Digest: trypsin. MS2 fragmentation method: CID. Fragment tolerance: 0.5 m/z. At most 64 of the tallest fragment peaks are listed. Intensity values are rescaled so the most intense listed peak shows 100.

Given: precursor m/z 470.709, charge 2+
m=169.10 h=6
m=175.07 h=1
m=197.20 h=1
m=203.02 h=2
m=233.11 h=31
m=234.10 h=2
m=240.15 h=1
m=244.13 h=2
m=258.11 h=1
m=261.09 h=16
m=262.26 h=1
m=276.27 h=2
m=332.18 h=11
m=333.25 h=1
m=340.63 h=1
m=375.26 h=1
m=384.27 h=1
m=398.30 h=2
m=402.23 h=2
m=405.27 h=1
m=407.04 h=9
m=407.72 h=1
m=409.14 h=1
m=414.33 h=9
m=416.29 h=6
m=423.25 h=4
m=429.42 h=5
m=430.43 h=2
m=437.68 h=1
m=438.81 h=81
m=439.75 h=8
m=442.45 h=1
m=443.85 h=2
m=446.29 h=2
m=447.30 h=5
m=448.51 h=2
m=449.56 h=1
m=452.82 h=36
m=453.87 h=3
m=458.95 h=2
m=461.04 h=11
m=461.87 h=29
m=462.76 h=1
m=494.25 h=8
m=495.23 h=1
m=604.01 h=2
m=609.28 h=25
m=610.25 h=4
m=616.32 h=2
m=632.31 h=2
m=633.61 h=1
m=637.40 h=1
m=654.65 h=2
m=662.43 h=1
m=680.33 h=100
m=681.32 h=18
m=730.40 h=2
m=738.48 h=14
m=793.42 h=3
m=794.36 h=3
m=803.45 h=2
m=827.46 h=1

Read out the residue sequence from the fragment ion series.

The 2+ precursor ion, m/z 470.709, has neutral mass 939.403 Da.

y series, read from the C-terminus, beginning at water plus a proton (19.018):
y 423.25: +404.23 = a gap (residues unknown)
y 494.25: +71.00 = A
y 609.28: +115.03 = D
y 680.33: +71.05 = A
y 793.42: +113.09 = L/I
Gap between the last y ion and the whole peptide (MH+): 146.99 = a mass that would fit F, or M(+15.99)

b ions in order from the N-terminus, measured from a proton (1.007):
b2 261.09: +260.08 = a gap consistent with E + M, or F + L/I, or L/I + M(+15.99), or P + Y
b3 332.18: +71.09 = A
b4 447.30: +115.12 = D
b 794.36: +347.06 = a gap (residues unknown)
End of the b ladder to MH+ - H2O: 128.04 = K/Q

The complement of y 423.25 lies 276.19 from b 794.36: a gap consistent with E + F, or E + M(+15.99), or L/I + Y

Partial sequence: <gap 146.99>LADA<gap 276.19>(K/Q). Any L could be I.

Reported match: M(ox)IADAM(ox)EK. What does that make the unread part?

- M(ox): calculated 147.035, observed 146.99
- M(ox)E: calculated 276.078, observed 276.19
Whole peptide: calculated 939.404 Da, measured 939.403.

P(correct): 99%
Ion assignments: y3+ = 423.25 | y4+ = 494.25 | y5+ = 609.28 | y6+ = 680.33 | y7+ = 793.42 | b2+ = 261.09 | b3+ = 332.18 | b4+ = 447.30 | b7+ = 794.36 | a2+ = 233.11 | precursor-H2O++ = 461.87 | y4+ iso1 = 495.23 | y5+ iso1 = 610.25 | y6+ iso1 = 681.32